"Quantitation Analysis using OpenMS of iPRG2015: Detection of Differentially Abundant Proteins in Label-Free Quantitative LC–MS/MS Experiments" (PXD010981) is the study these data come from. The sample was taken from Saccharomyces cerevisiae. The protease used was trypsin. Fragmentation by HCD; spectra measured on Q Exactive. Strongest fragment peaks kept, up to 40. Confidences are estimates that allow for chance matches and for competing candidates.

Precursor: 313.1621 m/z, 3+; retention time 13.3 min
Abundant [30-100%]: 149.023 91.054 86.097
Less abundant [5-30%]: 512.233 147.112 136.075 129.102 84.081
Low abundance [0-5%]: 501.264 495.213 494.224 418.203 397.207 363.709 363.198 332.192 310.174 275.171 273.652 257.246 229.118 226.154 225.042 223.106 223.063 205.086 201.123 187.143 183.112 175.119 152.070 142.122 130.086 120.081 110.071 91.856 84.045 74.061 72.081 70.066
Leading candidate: YLDKENR
Confidence: 90%
Modified residues: none; Calculated monoisotopic mass: 936.4665 Da; Error: -2.2 ppm; Bond coverage: 3 of 6; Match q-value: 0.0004; Protein: Methylenetetrahydrofolate dehydrogenase [NAD(+)] (MTD1, Q02046); Taxon: Saccharomyces cerevisiae
Annotated peaks: 84.05 (immonium E-H2O); 84.08 (immonium K-NH3); 86.10 (immonium L/I); 136.08 (immonium Y); 175.12 (y1); 273.65 (y4++); 418.20 (y3)